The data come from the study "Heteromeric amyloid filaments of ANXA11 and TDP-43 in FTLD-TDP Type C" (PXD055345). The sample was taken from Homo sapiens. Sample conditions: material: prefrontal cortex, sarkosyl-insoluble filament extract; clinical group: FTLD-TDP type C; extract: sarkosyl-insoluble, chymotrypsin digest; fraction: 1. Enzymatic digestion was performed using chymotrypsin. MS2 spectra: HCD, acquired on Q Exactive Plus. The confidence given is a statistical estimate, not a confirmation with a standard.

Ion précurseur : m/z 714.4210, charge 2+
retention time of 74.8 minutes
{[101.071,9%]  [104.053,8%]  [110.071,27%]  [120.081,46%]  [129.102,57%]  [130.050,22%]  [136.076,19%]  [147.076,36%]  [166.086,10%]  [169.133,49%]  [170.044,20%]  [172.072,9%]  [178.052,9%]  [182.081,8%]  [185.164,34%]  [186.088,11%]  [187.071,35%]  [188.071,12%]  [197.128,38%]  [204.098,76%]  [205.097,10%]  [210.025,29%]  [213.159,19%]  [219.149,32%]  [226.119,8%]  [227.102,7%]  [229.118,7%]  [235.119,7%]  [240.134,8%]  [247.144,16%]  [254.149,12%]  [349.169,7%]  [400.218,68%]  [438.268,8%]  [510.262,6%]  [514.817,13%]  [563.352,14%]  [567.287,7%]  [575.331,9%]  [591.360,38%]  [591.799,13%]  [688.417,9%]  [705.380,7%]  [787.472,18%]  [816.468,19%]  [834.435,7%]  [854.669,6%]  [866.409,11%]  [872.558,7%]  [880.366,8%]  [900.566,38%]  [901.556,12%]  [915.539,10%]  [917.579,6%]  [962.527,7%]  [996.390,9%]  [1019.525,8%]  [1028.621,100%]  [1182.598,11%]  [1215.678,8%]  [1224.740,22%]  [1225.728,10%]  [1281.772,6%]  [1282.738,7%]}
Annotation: 147.076 y_1 +Q | 204.098 y_2 +G | 400.218 y_4 +PV | 1215.678 y_12 | 213.159 b_2 +IV | 591.360 b_6 | 688.417 b_7 +P | 787.472 b_8 +V | 900.566 b_9 +I | 1028.621 b_10 +Q | 514.817 b_10^2 | 563.352 b_11^2 +P | 1224.740 b_12 +V | 1281.772 b_13 +G | 130.050 y_1-NH3 | 186.088 y_2-H2O | 187.071 y_2-NH3 | 185.164 a_2 | 169.133 internal PV-CO | 197.128 internal PV | 226.119 internal QP | 235.119 internal HP | 254.149 internal PVG | 438.268 internal PVIQ | 101.071 Imm-Q | 110.071 Imm-H
First choice: IVGAIHPVIQPVGQ 99%
PTMs: none; Calculated monoisotopic mass: 1426.8296 Da; Mass error: -1.5 ppm; Share of listed intensity explained: 59%; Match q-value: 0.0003; Protein match: Raftlin-2 (RFTN2, Q52LD8); Protein positions: 75-88; Organism: Homo sapiens; Specificity: one end was not made by the enzyme; Order not shown by the fragments: I1-V2, G3-H6